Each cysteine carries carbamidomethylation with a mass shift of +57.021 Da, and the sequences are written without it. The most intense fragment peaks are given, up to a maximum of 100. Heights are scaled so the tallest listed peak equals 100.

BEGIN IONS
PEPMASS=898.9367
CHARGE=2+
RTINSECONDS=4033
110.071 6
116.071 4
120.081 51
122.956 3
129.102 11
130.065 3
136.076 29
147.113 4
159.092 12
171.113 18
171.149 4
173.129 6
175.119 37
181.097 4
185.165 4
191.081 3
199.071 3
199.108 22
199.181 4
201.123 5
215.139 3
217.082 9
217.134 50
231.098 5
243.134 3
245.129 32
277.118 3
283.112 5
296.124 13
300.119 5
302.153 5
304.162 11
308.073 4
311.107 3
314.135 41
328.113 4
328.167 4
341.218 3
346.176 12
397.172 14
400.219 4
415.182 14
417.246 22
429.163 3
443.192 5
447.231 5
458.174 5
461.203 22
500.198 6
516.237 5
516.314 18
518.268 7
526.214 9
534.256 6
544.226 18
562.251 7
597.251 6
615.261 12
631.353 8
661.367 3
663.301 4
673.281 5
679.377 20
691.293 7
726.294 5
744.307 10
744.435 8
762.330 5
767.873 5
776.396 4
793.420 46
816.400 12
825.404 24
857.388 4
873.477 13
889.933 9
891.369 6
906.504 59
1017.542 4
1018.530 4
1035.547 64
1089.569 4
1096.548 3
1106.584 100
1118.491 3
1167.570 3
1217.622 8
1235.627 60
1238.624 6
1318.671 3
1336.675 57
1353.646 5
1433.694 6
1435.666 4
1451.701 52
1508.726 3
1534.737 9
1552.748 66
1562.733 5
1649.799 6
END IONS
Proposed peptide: FPTDTEAELNYVLER
P(correct): 0.99
Modified residues: none; Molecular formula: C80H121N19O28; Monoisotopic mass: 1795.8628 Da; Share of listed intensity explained: 82%; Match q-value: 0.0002; Measured neutral mass: 1795.859 Da
Matched peaks:
120.081: Imm-F
136.076: Imm-Y
171.113: internal PT-CO
175.119: y1
181.097: internal PT-H2O
199.071: internal TD-H2O
199.108: internal PT
215.139: internal EL-CO
217.082: internal TD
217.134: a2
231.098: internal TE
243.134: internal EL
245.129: b2
296.124: internal PTD-H2O
304.162: y2
314.135: internal PTD
328.167: b3-H2O
346.176: b3
400.219: y3-NH3
415.182: internal PTDT
417.246: y3
443.192: b4-H2O
461.203: b4
516.314: y4
534.256: a5
544.226: internal PTDTE
562.251: b5
615.261: internal PTDTEA
661.367: y5-H2O
663.301: a6
673.281: b6-H2O
679.377: y5
691.293: b6
762.330: b7
767.873: y13-H2O++
776.396: y6-NH3
793.420: y6
816.400: y14-H2O++
825.404: y14++
889.933: parent-H2O++
891.369: b8
906.504: y7
1017.542: y8-H2O
1035.547: y8
1106.584: y9
1118.491: b10
1217.622: y10-H2O
1235.627: y10
1318.671: y11-H2O
1336.675: y11
1433.694: y12-H2O
1451.701: y12
1534.737: y13-H2O
1552.748: y13
1649.799: y14
Apparently also in the isolation window: LSDEDMAYEILASQGR, 2+, precursor 899.42. Ions: b2 201.123, y4 447.231, y5 518.268, y6 631.353, y7 744.435, y8 873.477, y11 1238.624, y12 1353.646

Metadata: Peptides were produced with trypsin as the protease. Spectra were acquired by HCD fragmentation; the instrument was Orbitrap Exploris 480.